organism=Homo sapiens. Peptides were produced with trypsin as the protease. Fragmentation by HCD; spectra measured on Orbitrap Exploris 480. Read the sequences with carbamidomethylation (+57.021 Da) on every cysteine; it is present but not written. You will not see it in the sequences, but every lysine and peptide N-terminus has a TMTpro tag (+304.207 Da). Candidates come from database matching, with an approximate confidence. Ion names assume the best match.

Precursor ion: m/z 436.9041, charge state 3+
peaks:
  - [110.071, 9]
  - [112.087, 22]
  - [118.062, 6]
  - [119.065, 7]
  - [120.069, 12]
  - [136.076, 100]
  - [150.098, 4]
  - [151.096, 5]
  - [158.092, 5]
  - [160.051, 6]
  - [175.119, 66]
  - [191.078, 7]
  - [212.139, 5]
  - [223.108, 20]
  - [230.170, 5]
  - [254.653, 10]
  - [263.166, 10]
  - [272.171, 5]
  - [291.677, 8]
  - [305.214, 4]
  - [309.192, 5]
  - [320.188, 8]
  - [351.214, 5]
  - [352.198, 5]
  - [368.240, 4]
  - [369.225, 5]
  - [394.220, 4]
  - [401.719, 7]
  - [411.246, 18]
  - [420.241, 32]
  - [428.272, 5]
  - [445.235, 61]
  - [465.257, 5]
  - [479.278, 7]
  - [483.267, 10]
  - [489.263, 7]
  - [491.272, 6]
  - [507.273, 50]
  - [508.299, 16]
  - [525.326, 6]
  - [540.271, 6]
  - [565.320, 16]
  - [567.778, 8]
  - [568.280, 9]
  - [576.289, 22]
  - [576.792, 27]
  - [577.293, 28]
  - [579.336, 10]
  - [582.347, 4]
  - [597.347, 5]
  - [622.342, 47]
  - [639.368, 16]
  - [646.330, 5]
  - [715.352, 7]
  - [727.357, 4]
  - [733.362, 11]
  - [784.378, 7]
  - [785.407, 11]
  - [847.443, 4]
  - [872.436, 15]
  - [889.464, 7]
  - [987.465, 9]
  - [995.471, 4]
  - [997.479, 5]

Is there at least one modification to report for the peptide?
No, none.

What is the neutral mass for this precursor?
Take the m/z, subtract 1.00728, multiply what remains by 3, and you get 1307.690 Da.

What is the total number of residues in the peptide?
9 residues.

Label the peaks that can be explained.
{"immonium R-NH3": 112.087, "immonium Y": 136.076, "y1-NH3": 158.092, "y1": 175.119, "y4-NH3++": 254.653, "y4++": 263.166, "y5++": 291.677, "cleaved tag": 305.214, "y6++": 320.188, "int(PPR)": 351.214, "y7++": 401.719, "y3-NH3": 411.246, "b1": 420.241, "y3": 428.272, "y8++": 445.235, "a2": 479.278, "b2-H2O": 489.263, "b2": 507.273, "y4-NH3": 508.299, "y4": 525.326, "y5-NH3": 565.320, "y5": 582.347, "y6-NH3": 622.342, "y6": 639.368, "b4": 727.357, "b5": 784.378, "y7-NH3": 785.407, "y8-NH3": 872.436, "y8": 889.464}

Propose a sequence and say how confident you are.
1) DSYGGPPRR (confidence 0.99)

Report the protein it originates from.
RNA-binding motif protein, X chromosome (RBMX, P38159), residues 188 to 196; number of other genes with the same peptide: 1.

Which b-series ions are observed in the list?
b1, b2, b4 and b5.

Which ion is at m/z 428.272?
The ion observed at m/z 428.272 is y3. It represents the last 3 residues (PRR), charge 1+.